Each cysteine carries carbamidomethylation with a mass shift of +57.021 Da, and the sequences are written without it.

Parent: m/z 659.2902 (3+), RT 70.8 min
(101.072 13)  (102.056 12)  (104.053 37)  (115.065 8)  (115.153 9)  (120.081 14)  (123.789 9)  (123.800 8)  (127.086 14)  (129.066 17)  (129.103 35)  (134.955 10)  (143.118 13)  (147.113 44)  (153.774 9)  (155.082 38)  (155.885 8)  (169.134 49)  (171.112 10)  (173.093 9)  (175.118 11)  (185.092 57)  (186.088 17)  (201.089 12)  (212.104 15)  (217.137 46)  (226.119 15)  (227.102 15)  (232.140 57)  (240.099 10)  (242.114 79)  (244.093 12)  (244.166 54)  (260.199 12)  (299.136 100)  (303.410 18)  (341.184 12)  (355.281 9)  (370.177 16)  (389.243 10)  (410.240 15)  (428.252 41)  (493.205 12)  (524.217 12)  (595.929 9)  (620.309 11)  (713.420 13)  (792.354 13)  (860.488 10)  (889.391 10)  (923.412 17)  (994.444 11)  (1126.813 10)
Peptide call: [+42.0106]-AAGGAEGGSGPGAAMGDCAEIK [99%]
Calculated monoisotopic mass: 1974.8411 Da | Precursor error: +3.9 ppm | Organism: Felis catus | Neutral mass: 1974.849 Da
Annotation: 147.113: y1 +K, 260.199: y2 +I, 389.243: y3 +E, 620.309: y5 +CA, 792.354: y7 +GD, 923.412: y8 +M, 994.444: y9 +A, 185.092: b2 +[+42.0106]-AA, 242.114: b3 +G, 299.136: b4 +G, 370.177: b5 +A, 129.103: y1-18, 186.088: internal AGG, 212.104: internal GPG, 226.119: internal PGA, 244.093: internal EGG, 102.056: imm(E), 104.053: imm(M)

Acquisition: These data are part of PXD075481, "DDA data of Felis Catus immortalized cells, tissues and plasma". The sample comes from Felis catus. Recorded for this sample: material: brain tissue; health: healthy. The digest was prepared with trypsin. Tandem mass spectra were obtained on Q Exactive HF by means of HCD fragmentation.